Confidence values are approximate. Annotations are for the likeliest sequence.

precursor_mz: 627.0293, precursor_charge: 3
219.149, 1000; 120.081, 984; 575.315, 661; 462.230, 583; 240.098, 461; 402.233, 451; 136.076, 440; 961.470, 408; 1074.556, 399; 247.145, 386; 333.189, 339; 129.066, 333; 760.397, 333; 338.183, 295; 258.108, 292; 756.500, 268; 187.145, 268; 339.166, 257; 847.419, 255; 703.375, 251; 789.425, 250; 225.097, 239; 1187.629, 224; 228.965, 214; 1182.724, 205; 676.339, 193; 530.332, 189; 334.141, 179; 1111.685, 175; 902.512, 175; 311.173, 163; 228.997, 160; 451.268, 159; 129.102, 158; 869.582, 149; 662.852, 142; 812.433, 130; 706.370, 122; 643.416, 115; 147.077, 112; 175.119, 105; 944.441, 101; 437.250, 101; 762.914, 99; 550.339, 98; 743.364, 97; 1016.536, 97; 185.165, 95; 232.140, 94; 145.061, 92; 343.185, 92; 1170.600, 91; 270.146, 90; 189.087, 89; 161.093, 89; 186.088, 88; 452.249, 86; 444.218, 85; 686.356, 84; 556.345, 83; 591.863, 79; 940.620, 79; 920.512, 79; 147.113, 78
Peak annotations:
ion	m/z
y1 +K	147.113
y4 +PAS	402.233
y5 +K	530.332
y6 +I	643.416
y7 +L	756.500
y8 +I	869.582
y9 +A	940.620
y11 +GN	1111.685
y11^2	556.345
y12 +A	1182.724
y12^2	591.863
b2 +FV	247.145
y1-H2O	129.102
a2	219.149
imm F	120.081
imm Y	136.076
Ranked matches:
1. FVYSTVAGNAILIKPASK (prob. 0.99)
PTMs: none | Elemental formula: C88H143N21O24 | Error: +2.4 ppm | Cleavages seen: 10 of 17 | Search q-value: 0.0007

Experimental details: The sample: organism: Metallosphaera javensis and Candidatus Micrarchaeota ARM-1; material: whole cells; treatment: co-culture with symbiont ARM-1. Proteins were proteolysed with trypsin. Precursors were fragmented using HCD; instrument: Orbitrap Exploris 480.